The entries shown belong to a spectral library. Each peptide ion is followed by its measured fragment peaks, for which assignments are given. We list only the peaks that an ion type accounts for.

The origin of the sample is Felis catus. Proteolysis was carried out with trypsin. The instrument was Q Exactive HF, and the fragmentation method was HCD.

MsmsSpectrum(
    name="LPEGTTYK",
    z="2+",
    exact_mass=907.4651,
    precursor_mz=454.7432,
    peak_mz=np.array([86.0971, 70.0660, 398.1976, 129.1025, 183.1494, 147.1129, 698.3368, 136.0759, 199.1079, 569.2941, 84.0816, 130.0866, 795.3961, 227.1026, 310.1758, 102.0554, 211.1438, 187.0719, 411.2250, 74.0608, 84.0453, 680.3304]),
    int=np.array([100, 51, 25, 22, 19, 14, 11, 10, 9, 9, 8, 7, 7, 6, 6, 6, 5, 3, 3, 2, 2, 2]),
    annotation=["imm. L/I", "imm. P", "y7^2", "y1-H2O", "a2", "y1", "y6", "imm. Y", "int. PE-CO", "y5", "imm. K-NH3", "y1-NH3", "y7", "int. PE", "y2", "imm. E", "b2", "int. EG", "y3", "imm. T", "imm. E-H2O", "y6-H2O"]
)
Match confidence: high, 99%

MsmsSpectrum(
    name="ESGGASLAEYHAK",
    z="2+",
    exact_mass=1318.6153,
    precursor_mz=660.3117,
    peak_mz=np.array([313.1148, 718.3531, 355.2093, 918.4711, 518.2728, 199.0712, 110.0717, 831.4377, 647.3151, 102.0550, 189.0870, 218.1504, 1103.5464, 256.0925, 129.1032, 147.1129, 202.0823, 201.1236, 501.2102, 471.1822, 384.1518, 701.3253, 989.4989]),
    int=np.array([100, 81, 71, 57, 51, 40, 39, 33, 33, 32, 28, 27, 24, 23, 23, 23, 22, 22, 21, 21, 21, 17, 16]),
    annotation=["b4-H2O", "y6", "y3", "y8", "y4", "b2-H2O", "imm. H", "y7", "y5", "a1", "a2", "y2", "y11", "b3-H2O", "y1-H2O", "y1", "int. SGG", "y2-NH3", "int. AEYH", "b6-H2O", "b5-H2O", "y6-NH3", "y9"]
)
Match confidence: high, 99%

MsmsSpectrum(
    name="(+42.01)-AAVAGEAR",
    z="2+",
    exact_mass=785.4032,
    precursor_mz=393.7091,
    peak_mz=np.array([72.0816, 503.2572, 185.0920, 246.1561, 143.1181, 432.2209, 175.1190, 284.1603, 171.1123, 256.1657, 129.0660, 229.1285, 101.0716, 84.0452, 602.3263, 258.1091, 114.0553, 158.0928, 102.0558, 486.2321, 187.0705, 86.0609, 112.0881]),
    int=np.array([100, 41, 29, 24, 23, 21, 18, 10, 8, 7, 6, 6, 5, 5, 5, 5, 2, 2, 2, 2, 2, 2, 1]),
    annotation=["imm. V", "y5", "b2", "y2", "int. AV-CO", "y4", "y1", "b3", "int. AV", "a3", "int. AG", "y2-NH3", "int. AG-CO", "imm. E-H2O", "y6", "int. AGE", "b1", "y1-NH3", "imm. E", "y5-NH3", "int. GE", "a1", "imm. R-NH3"]
)
Match confidence: high, 99%